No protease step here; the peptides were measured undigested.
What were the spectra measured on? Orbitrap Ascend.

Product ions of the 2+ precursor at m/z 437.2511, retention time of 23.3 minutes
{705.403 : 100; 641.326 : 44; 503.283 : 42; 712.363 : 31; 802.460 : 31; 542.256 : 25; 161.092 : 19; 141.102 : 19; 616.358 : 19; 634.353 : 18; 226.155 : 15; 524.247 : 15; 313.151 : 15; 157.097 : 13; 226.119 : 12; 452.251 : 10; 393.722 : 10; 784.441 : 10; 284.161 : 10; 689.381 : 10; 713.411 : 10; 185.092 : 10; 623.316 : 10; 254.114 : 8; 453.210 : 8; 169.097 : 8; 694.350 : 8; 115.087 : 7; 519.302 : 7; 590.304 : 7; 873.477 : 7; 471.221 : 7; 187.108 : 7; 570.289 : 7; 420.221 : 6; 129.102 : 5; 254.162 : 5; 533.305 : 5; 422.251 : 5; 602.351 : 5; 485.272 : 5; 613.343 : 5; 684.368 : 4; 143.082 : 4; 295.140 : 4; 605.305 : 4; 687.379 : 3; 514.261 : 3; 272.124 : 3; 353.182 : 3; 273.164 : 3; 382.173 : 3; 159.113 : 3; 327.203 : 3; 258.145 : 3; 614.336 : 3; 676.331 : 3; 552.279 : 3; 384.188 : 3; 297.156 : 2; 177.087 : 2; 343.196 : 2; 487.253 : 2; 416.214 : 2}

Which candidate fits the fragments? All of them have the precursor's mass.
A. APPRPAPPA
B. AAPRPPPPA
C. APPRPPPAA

C, APPRPPPAA. Match counts for b and y ions: 9 for A, 5 for B and 11 for C.

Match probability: 0.99
Peak annotations: 141.102 = a2 | 143.082 = y2-18 | 161.092 = y2 | 169.097 = b2 | 258.145 = y3 | 422.251 = b4 | 452.251 = y5 | 519.302 = b5 | 616.358 = b6 | 705.403 = y7 | 713.411 = b7 | 784.441 = b8 | 802.460 = y8
Probably mixed in: SPSVPKTSA, charge 2, m/z 437.24; its peaks: 177.087 = y2 | 185.092 = b2 | 272.124 = b3 | 503.283 = y5 | 602.351 = y6 | 689.381 = y7